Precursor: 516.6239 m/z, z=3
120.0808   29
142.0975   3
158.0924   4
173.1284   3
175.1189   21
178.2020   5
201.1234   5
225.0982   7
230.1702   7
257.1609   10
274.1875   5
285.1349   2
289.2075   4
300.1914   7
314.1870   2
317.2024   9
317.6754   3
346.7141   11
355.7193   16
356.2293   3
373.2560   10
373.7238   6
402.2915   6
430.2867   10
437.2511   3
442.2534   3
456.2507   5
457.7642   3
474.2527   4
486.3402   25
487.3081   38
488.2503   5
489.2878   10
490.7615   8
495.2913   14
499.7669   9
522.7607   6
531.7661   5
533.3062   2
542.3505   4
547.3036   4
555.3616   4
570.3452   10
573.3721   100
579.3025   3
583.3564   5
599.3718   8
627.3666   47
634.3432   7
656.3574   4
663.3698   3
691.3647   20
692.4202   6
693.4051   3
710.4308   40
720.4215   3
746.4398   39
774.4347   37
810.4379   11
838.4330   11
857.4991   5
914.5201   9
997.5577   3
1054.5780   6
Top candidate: (tmt)-SLGM(ox)GFHSLVVR
ID confidence: 0.99
Theoretical neutral mass: 1546.8493 Da
Error: +0.4 ppm
Explained intensity: 82%
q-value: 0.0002
Protein's organism: Mus musculus
Marked peaks:
120.0808   29 <immonium F>
142.0975   3 <none>
158.0924   4 <y1-NH3>
173.1284   3 <SL-CO internal>
175.1189   21 <y1>
178.2020   5 <none>
201.1234   5 <SL internal>
225.0982   7 <HS internal>
230.1702   7 <tag ion>
257.1609   10 <y2-NH3>
274.1875   5 <y2>
285.1349   2 <FH internal>
289.2075   4 <a1>
300.1914   7 <SLV internal>
314.1870   2 <none>
317.2024   9 <b1>
317.6754   3 <none>
346.7141   11 <y6-H2O++>
355.7193   16 <y6++>
356.2293   3 <y3-NH3>
373.2560   10 <y3>
373.7238   6 <none>
402.2915   6 <a2>
430.2867   10 <b2>
437.2511   3 <HSLV internal>
442.2534   3 <none>
456.2507   5 <none>
457.7642   3 <y8++>
474.2527   4 <none>
486.3402   25 <y4>
487.3081   38 <b3>
488.2503   5 <b7++>
489.2878   10 <none>
490.7615   8 <none>
495.2913   14 <prec-CH4SO+++>
499.7669   9 <none>
522.7607   6 <b8-H2O++>
531.7661   5 <b8++>
533.3062   2 <none>
542.3505   4 <none>
547.3036   4 <none>
555.3616   4 <y5-H2O>
570.3452   10 <b4-CH4SO>
573.3721   100 <y5>
579.3025   3 <b9-H2O++>
583.3564   5 <none>
599.3718   8 <none>
627.3666   47 <b5-CH4SO>
634.3432   7 <b4>
656.3574   4 <none>
663.3698   3 <a5>
691.3647   20 <b5>
692.4202   6 <y6-H2O>
693.4051   3 <y6-NH3>
710.4308   40 <y6>
720.4215   3 <none>
746.4398   39 <none>
774.4347   37 <prec++>
810.4379   11 <a6>
838.4330   11 <b6>
857.4991   5 <y7>
914.5201   9 <y8>
997.5577   3 <y9-CH4SO>
1054.5780   6 <y10-CH4SO>

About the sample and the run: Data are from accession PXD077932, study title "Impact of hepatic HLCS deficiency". The biological source of the sample is Mus musculus. Recorded for this sample: run type: fraction series; material: liver; genotype: Hlcs floxed; time: 24 h fasted; tmt mix: eGFP-injected control and iCre-injected Hlcs liver knockout; fraction: 10. The sample was digested using trypsin. Spectra from Orbitrap Fusion Lumos, fragmentation method HCD.